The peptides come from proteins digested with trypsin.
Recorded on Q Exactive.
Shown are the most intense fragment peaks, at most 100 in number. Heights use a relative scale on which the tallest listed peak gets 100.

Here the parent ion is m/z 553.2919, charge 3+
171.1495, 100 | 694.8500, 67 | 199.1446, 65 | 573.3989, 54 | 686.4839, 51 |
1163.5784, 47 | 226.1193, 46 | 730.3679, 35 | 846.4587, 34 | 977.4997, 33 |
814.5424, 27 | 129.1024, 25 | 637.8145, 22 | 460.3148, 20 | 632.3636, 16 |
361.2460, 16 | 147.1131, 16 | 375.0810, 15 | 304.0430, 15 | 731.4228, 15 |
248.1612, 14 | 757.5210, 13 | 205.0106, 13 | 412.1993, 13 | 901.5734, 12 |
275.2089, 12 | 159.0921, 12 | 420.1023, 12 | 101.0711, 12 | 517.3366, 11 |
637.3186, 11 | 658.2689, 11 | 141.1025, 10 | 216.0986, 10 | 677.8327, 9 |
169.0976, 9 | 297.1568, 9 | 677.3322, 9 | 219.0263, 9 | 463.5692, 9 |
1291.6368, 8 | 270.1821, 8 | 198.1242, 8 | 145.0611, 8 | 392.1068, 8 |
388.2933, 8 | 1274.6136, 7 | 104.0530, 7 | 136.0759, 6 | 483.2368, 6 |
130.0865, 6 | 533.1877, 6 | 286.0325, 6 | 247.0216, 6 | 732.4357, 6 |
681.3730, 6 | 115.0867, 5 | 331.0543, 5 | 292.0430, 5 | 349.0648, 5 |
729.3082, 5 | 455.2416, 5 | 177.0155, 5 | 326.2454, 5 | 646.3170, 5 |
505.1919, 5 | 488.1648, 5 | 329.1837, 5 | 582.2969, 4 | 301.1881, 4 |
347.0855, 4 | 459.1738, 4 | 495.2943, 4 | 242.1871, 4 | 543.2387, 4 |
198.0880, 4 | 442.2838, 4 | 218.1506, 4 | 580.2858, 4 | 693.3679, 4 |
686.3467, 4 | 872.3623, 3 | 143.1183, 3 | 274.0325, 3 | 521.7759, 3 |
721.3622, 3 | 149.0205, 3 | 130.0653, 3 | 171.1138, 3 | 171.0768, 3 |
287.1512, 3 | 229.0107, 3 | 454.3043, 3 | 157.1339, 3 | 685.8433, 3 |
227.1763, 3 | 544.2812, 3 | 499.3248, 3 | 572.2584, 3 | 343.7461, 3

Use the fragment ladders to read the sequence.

The precursor at m/z 553.2919 with charge 3+ has a neutral mass of 1656.854 Da.

Reading the y ions from the C-terminus, with water plus a proton (19.018) as the start:
y1 147.1131: +128.0953 = K
y2 275.2089: +128.0958 = K
y3 388.2933: +113.0844 = L/I
y4 517.3366: +129.0433 = E
y5 632.3636: +115.0270 = D
y7 846.4587: +214.0951 = a gap that could be D + V
y8 977.4997: +131.0410 = M
y9 1163.5784: +186.0787 = W
y10 1291.6368: +128.0584 = Q
Gap between the last y ion and the whole peptide (MH+): 366.22 = residues not identified by this step

b ions: N-terminus first, starting mass one proton (1.007):
b2 199.1446: +198.1373 = maybe V + V
b3 270.1821: +71.0375 = A
b5 495.2943: +225.1122 = a gap that could be P + Q
b6 681.3730: +186.0787 = W

Between the cleavages of b 270.1821 and y 1291.6368, by the precursor mass: 97.05 = P

The steps fix <gap 198.1373>APQWM<gap 214.0951>DELKK, where a mass stands for residues that they leave open. Leu and Ile weigh the same, so both are written L.

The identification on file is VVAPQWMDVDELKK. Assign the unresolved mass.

VV weighs 198.137, for the gap of 198.1373.
DV weighs 214.095, for the gap of 214.0951.
Peptide mass: 1656.855 Da (calculated).

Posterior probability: 99%
Interpreted peaks: 147.11 is y1+, 275.21 is y2+, 388.29 is y3+, 517.34 is y4+, 632.36 is y5+, 846.46 is y7+, 977.50 is y8+, 1163.58 is y9+, 582.30 is y9++, 1291.64 is y10+, 646.32 is y10++, 694.85 is y11++, 463.57 is y11+++, 730.37 is y12++, 199.14 is b2+, 270.18 is b3+, 495.29 is b5+, 681.37 is b6+, 129.10 is y1-H2O+, 130.09 is y1-NH3+, 499.32 is y4-H2O+, 1274.61 is y10-NH3+, 637.32 is y10-H2O++, 637.81 is y10-NH3++, 685.84 is y11-H2O++, 721.36 is y12-H2O++, 171.15 is a2+, 242.19 is a3+, 141.10 is int AP-CO, 143.12 is int VA-CO, 169.10 is int AP, 171.11 is int VA, 198.12 is int PQ-CO, 226.12 is int PQ, 297.16 is int APQ, 412.20 is int PQW, 459.17 is int DVDE, 483.24 is int APQW, 543.24 is int PQWM, 658.27 is int PQWMD, 101.07 is imm(Q), 104.05 is imm(M), 159.09 is imm(W), 686.35 is y11-H2O++ M+1